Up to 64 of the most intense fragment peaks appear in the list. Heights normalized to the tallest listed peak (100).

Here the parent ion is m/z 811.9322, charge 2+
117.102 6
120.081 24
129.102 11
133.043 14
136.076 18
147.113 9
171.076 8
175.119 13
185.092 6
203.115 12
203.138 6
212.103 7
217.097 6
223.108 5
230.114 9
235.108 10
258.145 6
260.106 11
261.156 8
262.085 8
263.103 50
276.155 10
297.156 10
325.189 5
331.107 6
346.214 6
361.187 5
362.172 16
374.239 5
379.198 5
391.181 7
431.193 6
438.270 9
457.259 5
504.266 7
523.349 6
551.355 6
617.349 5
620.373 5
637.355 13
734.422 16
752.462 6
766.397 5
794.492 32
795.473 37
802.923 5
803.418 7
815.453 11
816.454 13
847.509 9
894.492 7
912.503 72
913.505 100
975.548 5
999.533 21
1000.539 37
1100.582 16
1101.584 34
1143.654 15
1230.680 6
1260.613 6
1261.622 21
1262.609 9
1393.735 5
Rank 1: QTYSPAQIGGFVLNK
Confidence in the match: 0.98
Mods: none
Formula: C74H115N19O22
Calculated monoisotopic mass: 1621.8464 Da
Intensity explained: 19%
Observed mass: 1621.850 Da
Assigned peaks: immonium F 120.081; y1-H2O 129.102; immonium Y 136.076; y1 147.113; b2-H2O 212.103; b2 230.114; y2 261.156; y3 374.239; y5 620.373; y7 734.422; p-H2O²⁺ 802.923; p-NH3²⁺ 803.418; y8 847.509; y9 975.548; y11 1143.654; y12 1230.680; y13 1393.735

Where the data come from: Digestion protease: trypsin. Fragmentation type: HCD.